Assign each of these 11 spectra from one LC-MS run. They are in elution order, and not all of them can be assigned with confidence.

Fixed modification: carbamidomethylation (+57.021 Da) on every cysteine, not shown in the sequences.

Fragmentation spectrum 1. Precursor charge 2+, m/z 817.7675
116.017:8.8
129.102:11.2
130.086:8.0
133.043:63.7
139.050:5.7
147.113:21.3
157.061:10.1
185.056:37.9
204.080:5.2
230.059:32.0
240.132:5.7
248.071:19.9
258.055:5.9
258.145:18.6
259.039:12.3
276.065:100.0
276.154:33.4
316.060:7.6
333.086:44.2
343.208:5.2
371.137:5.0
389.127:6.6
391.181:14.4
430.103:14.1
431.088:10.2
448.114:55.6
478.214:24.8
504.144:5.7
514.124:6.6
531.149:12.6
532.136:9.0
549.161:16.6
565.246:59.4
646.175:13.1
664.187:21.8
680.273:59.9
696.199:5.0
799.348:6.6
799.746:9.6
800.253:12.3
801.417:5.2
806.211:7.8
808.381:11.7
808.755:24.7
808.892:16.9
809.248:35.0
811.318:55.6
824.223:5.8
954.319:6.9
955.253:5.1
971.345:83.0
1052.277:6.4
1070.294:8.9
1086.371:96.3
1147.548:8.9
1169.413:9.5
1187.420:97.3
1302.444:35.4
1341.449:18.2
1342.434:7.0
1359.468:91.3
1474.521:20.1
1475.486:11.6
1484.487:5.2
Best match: CDGDTDCMDSSDEK [near certain, 99%]
Fragment ions: 129.102 (y1-18), 130.086 (y1-17), 133.043 (a1), 147.113 (y1), 248.071 (a2), 258.055 (b2-18), 258.145 (y2-18), 276.065 (b2), 276.154 (y2), 333.086 (b3), 389.127 (int. DGDT), 391.181 (y3), 430.103 (b4-18), 448.114 (b4), 478.214 (y4), 531.149 (b5-18), 549.161 (b5), 565.246 (y5), 646.175 (b6-18), 664.187 (b6), 680.273 (y6), 806.211 (b7-18), 808.755 (parent-18^2+), 809.248 (parent-17^2+), 811.318 (y7), 824.223 (b7), 954.319 (y8-17), 955.253 (b8), 971.345 (y8), 1052.277 (b9-18), 1070.294 (b9), 1086.371 (y9), 1169.413 (y10-18), 1187.420 (y10), 1302.444 (y11), 1341.449 (y12-18), 1342.434 (y12-17), 1359.468 (y12)

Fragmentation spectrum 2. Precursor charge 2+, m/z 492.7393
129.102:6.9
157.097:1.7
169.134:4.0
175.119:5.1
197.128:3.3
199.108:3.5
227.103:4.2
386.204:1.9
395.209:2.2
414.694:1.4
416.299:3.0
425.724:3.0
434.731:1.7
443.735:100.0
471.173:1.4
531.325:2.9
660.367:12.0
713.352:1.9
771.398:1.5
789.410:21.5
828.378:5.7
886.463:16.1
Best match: GVDGNMHVR [very likely, 90%]
Fragment ions: 129.102 (a2), 157.097 (b2), 175.119 (y1), 414.694 (y7^2+), 713.352 (y6), 828.378 (y7)

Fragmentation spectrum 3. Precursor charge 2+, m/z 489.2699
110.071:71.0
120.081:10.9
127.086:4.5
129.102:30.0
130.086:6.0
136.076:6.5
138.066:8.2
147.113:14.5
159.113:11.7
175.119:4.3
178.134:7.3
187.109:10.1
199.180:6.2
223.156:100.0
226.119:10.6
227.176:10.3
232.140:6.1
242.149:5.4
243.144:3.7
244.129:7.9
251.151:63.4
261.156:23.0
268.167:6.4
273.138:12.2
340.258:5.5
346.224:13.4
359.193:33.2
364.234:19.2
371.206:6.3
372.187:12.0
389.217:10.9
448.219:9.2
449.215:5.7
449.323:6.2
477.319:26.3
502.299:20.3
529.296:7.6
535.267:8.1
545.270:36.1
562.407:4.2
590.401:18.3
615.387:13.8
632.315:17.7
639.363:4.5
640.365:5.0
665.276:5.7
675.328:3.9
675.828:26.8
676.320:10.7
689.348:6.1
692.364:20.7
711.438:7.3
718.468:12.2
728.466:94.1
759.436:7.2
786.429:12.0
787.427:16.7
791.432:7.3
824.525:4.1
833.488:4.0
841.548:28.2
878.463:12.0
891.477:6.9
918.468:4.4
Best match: VSVYAVPDK [very likely, 90%]
Fragment ions: 129.102 (y1-18), 130.086 (y1-17), 136.076 (immonium Y), 147.113 (y1), 159.113 (a2), 187.109 (b2), 244.129 (y2-18), 268.167 (b3-18), 359.193 (y3), 529.296 (y5), 675.328 (y6-17), 692.364 (y6), 791.432 (y7), 878.463 (y8)
Probably mixed in: LSNRPAFMPSEGR, 3+, precursor 487.91. Ions: 175.119 (y1), 232.140 (y2), 448.219 (y4), 545.270 (y5), 639.363 (b6), 786.429 (b7)

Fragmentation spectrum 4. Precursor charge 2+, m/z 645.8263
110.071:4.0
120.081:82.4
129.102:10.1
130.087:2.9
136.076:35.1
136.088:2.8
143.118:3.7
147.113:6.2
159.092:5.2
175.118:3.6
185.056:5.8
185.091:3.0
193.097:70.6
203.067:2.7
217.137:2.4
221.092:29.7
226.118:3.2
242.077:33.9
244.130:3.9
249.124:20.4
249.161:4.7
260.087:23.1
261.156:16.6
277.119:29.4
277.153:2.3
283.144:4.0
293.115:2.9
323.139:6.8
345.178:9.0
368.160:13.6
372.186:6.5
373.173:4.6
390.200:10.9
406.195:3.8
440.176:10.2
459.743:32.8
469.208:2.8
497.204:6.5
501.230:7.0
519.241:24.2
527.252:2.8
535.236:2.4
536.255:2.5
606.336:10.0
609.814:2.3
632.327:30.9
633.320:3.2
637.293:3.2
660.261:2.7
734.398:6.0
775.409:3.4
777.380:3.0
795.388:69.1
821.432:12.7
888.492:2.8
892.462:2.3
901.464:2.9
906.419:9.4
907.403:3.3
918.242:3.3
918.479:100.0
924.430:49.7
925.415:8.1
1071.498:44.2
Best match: DSGLPSQGLNFR [near certain, 99%]
Fragment ions: 120.081 (immonium F), 175.118 (y1), 185.056 (b2-18), 203.067 (b2), 242.077 (b3-18), 260.087 (b3), 345.178 (a4), 373.173 (b4), 459.743 (y8^2+), 606.336 (y5), 734.398 (y6), 821.432 (y7), 901.464 (y8-17), 918.479 (y8)
Probably mixed in: GYFEYIEENK, 2+, precursor 646.30. Ions: 147.113 (y1), 221.092 (b2), 261.156 (y2), 368.160 (b3), 390.200 (y3), 497.204 (b4), 519.241 (y4), 632.327 (y5), 795.388 (y6), 924.430 (y7), 1071.498 (y8)

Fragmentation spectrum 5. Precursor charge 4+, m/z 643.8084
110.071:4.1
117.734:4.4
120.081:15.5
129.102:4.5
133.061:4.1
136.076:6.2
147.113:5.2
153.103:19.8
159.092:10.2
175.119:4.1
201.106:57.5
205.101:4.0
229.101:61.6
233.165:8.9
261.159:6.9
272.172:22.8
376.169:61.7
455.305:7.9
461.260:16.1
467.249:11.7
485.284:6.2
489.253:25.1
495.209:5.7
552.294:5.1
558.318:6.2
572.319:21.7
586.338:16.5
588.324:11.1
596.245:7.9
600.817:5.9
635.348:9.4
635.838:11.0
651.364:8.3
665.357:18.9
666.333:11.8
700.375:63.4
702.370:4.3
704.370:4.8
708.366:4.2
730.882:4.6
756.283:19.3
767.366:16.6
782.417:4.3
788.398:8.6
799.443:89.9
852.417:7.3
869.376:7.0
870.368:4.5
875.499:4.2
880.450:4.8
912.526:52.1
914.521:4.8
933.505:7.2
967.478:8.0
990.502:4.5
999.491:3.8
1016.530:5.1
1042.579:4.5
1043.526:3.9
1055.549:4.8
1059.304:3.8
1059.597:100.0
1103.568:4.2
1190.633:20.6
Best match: RTPLQHEAPLWMDQLCTGCMK [very likely, 90%]
Fragment ions: 110.071 (immonium H), 129.102 (y1-18), 147.113 (y1), 159.092 (immonium W), 467.249 (b8^2+), 495.209 (y4), 572.319 (b10^2+), 596.245 (y5), 665.357 (b11^2+), 730.882 (b12^2+), 756.283 (y6), 788.398 (b13^2+), 852.417 (b14^2+), 869.376 (y7), 933.505 (b8)
Probably mixed in: PMFIVNTNVPR, 2+, precursor 644.35. Ions: 175.119 (y1), 229.101 (b2), 272.172 (y2), 376.169 (b3), 485.284 (y4), 489.253 (b4), 588.324 (b5), 700.375 (y6), 702.370 (b6), 799.443 (y7), 912.526 (y8), 1016.530 (b9), 1059.597 (y9), 1190.633 (y10)

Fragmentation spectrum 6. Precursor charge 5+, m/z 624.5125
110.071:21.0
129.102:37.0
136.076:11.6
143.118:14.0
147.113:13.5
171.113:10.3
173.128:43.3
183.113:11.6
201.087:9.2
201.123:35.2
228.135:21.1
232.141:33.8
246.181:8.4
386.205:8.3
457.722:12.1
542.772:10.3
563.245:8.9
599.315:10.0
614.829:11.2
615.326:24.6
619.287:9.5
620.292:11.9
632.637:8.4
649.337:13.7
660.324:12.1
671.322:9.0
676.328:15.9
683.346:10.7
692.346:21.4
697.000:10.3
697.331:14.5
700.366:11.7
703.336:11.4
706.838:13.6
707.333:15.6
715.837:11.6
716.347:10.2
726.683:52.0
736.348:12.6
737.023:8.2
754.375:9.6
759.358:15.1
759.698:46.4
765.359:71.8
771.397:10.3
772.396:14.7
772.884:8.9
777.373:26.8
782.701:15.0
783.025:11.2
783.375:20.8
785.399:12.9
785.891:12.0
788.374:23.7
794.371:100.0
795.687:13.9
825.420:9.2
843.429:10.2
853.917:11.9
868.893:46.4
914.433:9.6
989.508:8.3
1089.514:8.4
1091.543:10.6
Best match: LNLSASNAAVAELKPDCCIDDVIHHEVK [very likely, 90%]
Fragment ions: 110.071 (immonium H), 129.102 (y1-18), 147.113 (y1), 228.135 (b2), 246.181 (y2), 386.205 (int. NLSA), 649.337 (y5), 683.346 (b7-17), 700.366 (b7), 726.683 (y18^3+), 754.375 (b8-17), 759.698 (y19^3+), 771.397 (b8), 783.375 (y20^3+), 825.420 (b9-17), 868.893 (y14^2+), 1089.514 (y18^2+), 1091.543 (y9)
Probably mixed in: LSSDQEQHWWIGLHTLESDGR, 4+, precursor 624.30. Ions: 201.123 (b2), 232.141 (y2), 563.245 (y5), 676.328 (y6), 777.373 (y7), 914.433 (y8)

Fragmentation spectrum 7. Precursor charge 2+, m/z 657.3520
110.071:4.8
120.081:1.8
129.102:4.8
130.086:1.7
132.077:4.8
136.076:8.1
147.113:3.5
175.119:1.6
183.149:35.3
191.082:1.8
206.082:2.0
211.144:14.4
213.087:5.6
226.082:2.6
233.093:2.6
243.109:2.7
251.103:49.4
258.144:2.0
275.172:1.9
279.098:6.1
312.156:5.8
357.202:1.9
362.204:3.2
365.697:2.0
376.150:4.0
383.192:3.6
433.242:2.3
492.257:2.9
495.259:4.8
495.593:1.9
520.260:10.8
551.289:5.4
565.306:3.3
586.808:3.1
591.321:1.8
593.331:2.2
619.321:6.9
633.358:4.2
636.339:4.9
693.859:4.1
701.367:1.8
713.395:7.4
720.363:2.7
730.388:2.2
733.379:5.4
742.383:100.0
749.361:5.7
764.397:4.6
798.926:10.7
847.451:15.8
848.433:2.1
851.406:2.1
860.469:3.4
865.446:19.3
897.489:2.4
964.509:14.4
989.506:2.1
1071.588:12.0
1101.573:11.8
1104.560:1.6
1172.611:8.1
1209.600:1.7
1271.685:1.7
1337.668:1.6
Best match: NQPDMVELLVR [toss-up, 40%]; else LCFIFSIAKNT [long shot, 5%]
Fragment ions (first sequence): 175.119 (y1), 226.082 (b2-17), 243.109 (b2), 591.321 (y10-18^2+), 1071.588 (y9)
Probably mixed in: DYPLPDVAHVTMLSASQK, 3+, precursor 658.00. Ions: 147.113 (y1), 275.172 (y2), 279.098 (b2), 362.204 (y3), 376.150 (b3), 433.242 (y4), 633.358 (y6), 764.397 (y7), 865.446 (y8), 964.509 (y9), 1101.573 (y10), 1172.611 (y11), 1271.685 (y12)

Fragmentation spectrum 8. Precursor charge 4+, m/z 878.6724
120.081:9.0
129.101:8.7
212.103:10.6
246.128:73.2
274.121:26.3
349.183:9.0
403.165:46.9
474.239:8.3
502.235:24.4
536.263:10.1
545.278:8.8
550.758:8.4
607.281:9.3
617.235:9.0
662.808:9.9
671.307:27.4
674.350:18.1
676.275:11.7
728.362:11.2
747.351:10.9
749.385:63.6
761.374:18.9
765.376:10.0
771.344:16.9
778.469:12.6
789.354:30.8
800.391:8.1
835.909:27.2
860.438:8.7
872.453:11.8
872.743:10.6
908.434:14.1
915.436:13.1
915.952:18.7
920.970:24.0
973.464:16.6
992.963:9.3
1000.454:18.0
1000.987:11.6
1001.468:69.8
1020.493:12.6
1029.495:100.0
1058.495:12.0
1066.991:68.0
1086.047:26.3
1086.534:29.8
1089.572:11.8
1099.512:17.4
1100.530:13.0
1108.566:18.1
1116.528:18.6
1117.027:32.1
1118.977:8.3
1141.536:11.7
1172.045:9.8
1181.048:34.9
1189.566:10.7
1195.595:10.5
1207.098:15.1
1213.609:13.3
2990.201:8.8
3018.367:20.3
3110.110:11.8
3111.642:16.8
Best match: SSHYGGSLPNVNQIGCGLAEFQSPLHSPLDSSR [near certain, 99%]
Fragment ions: 120.081 (immonium F), 349.183 (y3), 607.281 (b12^2+), 662.808 (b13-17^2+), 671.307 (b13^2+), 674.350 (y6), 676.275 (b7), 747.351 (b15-18^2+), 761.374 (y7), 771.344 (b8-18), 789.354 (b8), 800.391 (y14^2+), 835.909 (y15^2+), 908.434 (y25^3+), 920.970 (y17^2+), 1000.454 (b10), 1000.987 (y18^2+), 1020.493 (y19-18^2+), 1029.495 (y19^2+), 1086.047 (y20^2+), 1099.512 (b11), 1108.566 (y10), 1141.536 (y21-17^2+), 1195.595 (y11), 1207.098 (y22^2+)

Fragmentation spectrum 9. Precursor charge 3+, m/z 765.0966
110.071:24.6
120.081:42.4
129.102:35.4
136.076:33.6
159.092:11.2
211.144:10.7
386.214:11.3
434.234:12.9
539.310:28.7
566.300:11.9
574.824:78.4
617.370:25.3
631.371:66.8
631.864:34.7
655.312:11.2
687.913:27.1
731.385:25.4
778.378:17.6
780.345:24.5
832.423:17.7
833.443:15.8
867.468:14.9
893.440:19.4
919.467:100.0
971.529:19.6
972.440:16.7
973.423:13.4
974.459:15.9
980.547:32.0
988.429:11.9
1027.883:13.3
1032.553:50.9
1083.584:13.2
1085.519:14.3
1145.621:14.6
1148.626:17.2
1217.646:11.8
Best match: KGELRPADLPAIISTWQELR [very likely, 90%]
Fragment ions: 159.092 (immonium W), 211.144 (int. LP), 434.234 (b8^2+), 539.310 (b10^2+), 566.300 (b11-17^2+), 574.824 (b11^2+), 631.371 (b12^2+), 687.913 (b13^2+), 731.385 (y5), 832.423 (y6), 867.468 (b8), 919.467 (y7), 980.547 (b9), 1032.553 (y8), 1145.621 (y9), 1148.626 (b11)

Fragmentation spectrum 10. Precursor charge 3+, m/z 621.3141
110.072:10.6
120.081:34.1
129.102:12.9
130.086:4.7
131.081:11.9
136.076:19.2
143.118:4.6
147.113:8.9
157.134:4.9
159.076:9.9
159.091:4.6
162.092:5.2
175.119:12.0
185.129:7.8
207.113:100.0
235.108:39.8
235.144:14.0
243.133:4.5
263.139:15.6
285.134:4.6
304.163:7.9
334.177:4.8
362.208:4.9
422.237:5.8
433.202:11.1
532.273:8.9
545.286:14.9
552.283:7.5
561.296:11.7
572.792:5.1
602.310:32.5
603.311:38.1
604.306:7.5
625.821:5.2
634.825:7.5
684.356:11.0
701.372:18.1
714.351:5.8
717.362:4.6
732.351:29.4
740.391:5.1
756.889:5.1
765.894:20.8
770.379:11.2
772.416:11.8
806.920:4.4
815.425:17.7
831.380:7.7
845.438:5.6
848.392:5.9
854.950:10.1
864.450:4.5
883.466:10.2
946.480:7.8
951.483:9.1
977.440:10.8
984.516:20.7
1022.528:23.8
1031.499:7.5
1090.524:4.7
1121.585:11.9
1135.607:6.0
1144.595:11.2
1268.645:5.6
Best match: LAADFAQMELAVGPLCR [near certain, 99%]
Fragment ions: 120.081 (immonium F), 157.134 (a2), 175.119 (y1), 185.129 (b2), 545.286 (y4), 602.310 (y5), 684.356 (y6-17), 701.372 (y6), 717.362 (b7), 772.416 (y7), 831.380 (b8-17), 848.392 (b8), 977.440 (b9), 1090.524 (b10)

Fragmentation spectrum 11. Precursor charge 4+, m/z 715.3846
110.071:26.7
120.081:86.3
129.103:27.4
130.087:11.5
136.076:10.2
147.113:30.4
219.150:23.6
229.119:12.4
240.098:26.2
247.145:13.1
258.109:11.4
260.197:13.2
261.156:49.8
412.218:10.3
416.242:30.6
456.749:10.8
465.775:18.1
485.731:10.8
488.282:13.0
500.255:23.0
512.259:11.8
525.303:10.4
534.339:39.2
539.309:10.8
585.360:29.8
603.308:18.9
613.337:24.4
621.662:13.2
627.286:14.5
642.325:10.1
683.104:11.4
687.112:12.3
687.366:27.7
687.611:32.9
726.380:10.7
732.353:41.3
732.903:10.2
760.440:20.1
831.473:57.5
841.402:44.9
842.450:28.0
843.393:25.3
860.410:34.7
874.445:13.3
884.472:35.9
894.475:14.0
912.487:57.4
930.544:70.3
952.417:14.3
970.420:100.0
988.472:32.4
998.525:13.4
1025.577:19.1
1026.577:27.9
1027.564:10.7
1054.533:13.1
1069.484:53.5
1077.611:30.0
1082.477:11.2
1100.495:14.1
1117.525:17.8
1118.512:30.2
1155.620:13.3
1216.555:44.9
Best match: IPGSAVLIFDVHVIDFHNPSDPVEIK [very likely, 90%]
Fragment ions: 110.071 (immonium H), 120.081 (immonium F), 129.103 (y1-18), 130.087 (y1-17), 147.113 (y1), 260.197 (y2), 525.303 (b6), 585.360 (y5), 687.112 (y25^4+), 687.366 (y25^4+ isotope), 687.611 (y25^4+ 2nd isotope), 884.472 (y8), 998.525 (y9), 1054.533 (y18^2+)
Probably mixed in: TPMGIILDALEQQEDNINK, 3+, precursor 714.70. Ions: 261.156 (y2), 488.282 (y4), 500.255 (b5), 603.308 (y5), 613.337 (b6), 732.353 (y6), 860.410 (y7), 912.487 (b9), 988.472 (y8), 1025.577 (b10)

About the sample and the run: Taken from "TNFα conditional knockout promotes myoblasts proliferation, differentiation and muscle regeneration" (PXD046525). Source organism: Mus musculus. The sample: material: primary myoblasts; genotype: floxed control (Tnf flox); time: 2 days differentiation; extract: cytoplasmic protein fraction. enzyme=trypsin. Mass spectrometer: Orbitrap Exploris 480. Fragmentation method: HCD.